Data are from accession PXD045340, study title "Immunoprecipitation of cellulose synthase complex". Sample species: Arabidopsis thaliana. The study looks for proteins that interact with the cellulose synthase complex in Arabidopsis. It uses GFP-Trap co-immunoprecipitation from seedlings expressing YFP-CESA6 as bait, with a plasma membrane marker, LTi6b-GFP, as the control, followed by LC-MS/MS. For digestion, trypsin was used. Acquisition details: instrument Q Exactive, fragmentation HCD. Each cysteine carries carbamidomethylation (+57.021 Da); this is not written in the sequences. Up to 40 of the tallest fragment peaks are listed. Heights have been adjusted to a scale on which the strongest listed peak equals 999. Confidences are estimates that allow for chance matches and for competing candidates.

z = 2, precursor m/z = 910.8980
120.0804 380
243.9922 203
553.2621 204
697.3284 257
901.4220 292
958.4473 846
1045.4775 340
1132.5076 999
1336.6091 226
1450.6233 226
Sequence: LAGCTADSSSSCRPPSPA
Estimated confidence: 60%
Not ruled out: n/a
Peak assignments: 958.4473 y9, 1045.4775 y10, 1132.5076 y11, 1450.6233 b14